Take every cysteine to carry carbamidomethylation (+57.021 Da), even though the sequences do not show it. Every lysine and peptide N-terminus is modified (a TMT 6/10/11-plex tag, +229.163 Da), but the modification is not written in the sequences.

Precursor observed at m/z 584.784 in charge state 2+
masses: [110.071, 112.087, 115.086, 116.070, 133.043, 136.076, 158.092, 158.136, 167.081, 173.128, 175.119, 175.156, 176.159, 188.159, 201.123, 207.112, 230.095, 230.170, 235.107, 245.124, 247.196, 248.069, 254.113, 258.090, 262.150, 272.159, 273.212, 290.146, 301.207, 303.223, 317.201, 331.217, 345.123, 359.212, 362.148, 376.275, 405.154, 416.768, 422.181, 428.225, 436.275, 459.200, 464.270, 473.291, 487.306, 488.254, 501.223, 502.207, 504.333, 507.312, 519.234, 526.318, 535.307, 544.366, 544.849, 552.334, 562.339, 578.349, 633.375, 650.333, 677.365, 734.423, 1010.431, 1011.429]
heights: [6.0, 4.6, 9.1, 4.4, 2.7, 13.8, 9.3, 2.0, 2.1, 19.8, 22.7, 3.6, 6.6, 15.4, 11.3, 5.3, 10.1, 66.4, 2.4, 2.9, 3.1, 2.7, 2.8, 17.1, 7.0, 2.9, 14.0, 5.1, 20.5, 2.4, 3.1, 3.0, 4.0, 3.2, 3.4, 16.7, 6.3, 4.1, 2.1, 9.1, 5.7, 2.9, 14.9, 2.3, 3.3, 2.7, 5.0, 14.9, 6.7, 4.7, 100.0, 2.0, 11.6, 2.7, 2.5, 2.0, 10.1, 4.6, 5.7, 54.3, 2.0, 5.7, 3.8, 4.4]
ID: AYADPCSR, 0.99
Theoretical neutral mass: 1167.5545 Da | Matched intensity: 68% | Backbone bonds with an ion: 7 of 7 | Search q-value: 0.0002 | Precursor neutral mass: 1167.553 Da
Matched peaks:
| m/z | ion |
|---|---|
| 112.09 | imm. R-NH3 |
| 133.04 | imm. C(cam) |
| 136.08 | imm. Y |
| 158.09 | y1-NH3 |
| 175.12 | y1 |
| 207.11 | int. YA-CO |
| 230.10 | int. PC-CO |
| 230.17 | intact tag |
| 235.11 | int. YA |
| 245.12 | y2-NH3 |
| 248.07 | int. CS |
| 258.09 | int. PC |
| 262.15 | y2 |
| 273.21 | a1 |
| 301.21 | b1 |
| 345.12 | int. PCS |
| 405.15 | y3-NH3 |
| 422.18 | y3 |
| 436.28 | a2 |
| 464.27 | b2 |
| 501.22 | y4-H2O |
| 502.21 | y4-NH3 |
| 507.31 | a3 |
| 519.23 | y4 |
| 535.31 | b3 |
| 650.33 | b4 |

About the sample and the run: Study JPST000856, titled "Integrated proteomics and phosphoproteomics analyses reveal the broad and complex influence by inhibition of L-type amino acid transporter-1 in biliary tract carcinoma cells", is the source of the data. Material from Homo sapiens was analysed. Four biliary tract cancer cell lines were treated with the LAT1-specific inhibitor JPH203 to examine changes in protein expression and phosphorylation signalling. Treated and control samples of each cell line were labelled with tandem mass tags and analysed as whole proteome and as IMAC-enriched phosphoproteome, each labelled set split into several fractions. The sample: strain: KKU-213; material: biliary tract cancer cells; extract: whole proteome. The digestion used trypsin. Measured on Q Exactive.